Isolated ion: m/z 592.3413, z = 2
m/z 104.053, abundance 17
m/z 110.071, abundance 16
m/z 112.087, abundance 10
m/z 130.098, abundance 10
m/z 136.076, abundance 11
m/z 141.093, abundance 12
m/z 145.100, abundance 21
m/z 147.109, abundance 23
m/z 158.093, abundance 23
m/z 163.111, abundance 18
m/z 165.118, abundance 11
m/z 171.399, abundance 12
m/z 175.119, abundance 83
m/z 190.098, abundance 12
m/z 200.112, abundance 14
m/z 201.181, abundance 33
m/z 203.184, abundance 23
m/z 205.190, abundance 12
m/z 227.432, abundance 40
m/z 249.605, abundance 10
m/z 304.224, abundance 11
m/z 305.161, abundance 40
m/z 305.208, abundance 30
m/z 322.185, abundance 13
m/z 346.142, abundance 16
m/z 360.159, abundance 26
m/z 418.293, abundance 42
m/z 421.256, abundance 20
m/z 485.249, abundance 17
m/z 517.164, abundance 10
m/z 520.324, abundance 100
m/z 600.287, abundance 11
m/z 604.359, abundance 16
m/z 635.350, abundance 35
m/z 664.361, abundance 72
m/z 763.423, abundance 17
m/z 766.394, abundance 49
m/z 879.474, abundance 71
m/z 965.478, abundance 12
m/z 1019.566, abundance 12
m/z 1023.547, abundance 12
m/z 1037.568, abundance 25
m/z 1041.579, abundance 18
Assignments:
m/z 520.324: y4+
m/z 175.119: y1+
m/z 664.361: b3+
m/z 766.394: y6+
m/z 418.293: b1+
m/z 305.161: y2-NH3+
m/z 635.350: y5+
m/z 158.093: y1-NH3+
m/z 421.256: y3+
m/z 104.053: imm. M
m/z 763.423: b4+
m/z 346.142: internal MDV
m/z 322.185: y2+
m/z 112.087: imm. R-NH3
Top candidate: [+304.2054]-IMDVVFR
Confidence: secure
PTMs: an iTRAQ 8-plex tag on the N-terminus
Formula: C47[13C]7H90N13[15N]O13S
Calculated mass: 1182.6738 Da
Matched intensity: 49%
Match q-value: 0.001
Order taken from the database: none

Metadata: Sample source (organism): Capra hircus. Recorded for this sample: strain: Anhui white goat; material: ovary; itraq mix: prepubertal and pubertal ovaries. Proteolytic enzyme: trypsin. Data acquired on Q Exactive HF.